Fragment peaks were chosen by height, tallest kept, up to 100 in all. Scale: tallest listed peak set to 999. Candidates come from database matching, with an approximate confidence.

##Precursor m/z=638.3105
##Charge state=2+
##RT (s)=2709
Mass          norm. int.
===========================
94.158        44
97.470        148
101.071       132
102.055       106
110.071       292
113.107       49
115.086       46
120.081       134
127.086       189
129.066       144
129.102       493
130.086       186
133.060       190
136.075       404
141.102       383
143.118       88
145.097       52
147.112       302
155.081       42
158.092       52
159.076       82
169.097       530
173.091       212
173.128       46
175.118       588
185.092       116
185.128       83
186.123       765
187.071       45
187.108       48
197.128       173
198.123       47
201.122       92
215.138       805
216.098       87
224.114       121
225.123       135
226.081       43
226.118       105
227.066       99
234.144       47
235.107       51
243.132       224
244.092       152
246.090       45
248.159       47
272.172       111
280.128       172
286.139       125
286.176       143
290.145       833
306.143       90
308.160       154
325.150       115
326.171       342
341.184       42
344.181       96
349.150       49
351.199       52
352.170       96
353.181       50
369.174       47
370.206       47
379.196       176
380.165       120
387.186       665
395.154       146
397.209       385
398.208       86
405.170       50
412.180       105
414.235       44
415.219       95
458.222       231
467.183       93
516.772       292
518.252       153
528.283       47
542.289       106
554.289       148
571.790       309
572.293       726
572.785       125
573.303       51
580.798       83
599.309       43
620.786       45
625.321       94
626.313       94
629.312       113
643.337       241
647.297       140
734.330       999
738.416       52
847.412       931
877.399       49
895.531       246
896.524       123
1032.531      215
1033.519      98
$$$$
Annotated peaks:
101.071: Q immonium
102.055: E immonium
158.092: y1-NH3
175.118: y1
216.098: a2
226.081: b2-H2O
227.066: b2-NH3
244.092: b2
290.145: y2
405.170: y3
412.180: b3-NH3
516.772: y8++
518.252: y4
542.289: b4
571.790: y9-H2O++
580.798: y9++
629.312: prec-H2O++
647.297: y5
734.330: y6
847.412: y7
1032.531: y8
Peptide call: DQK[Carbamidomethyl]LSELDDR
Estimated probability: 90%
Modified residues: carbamidomethylation on K3; Elemental formula: C51H86N16O22; Calculated monoisotopic mass: 1274.6103 Da; Bond coverage: 9 of 9; Precursor neutral mass: 1274.606 Da; Order not fixed by the main ion series: none

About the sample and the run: Sampled organism(s): Mus musculus. Conditions of this sample: genotype: wild type. Enzyme used for proteolysis: trypsin. Spectra were recorded on Q Exactive Plus using HCD fragmentation.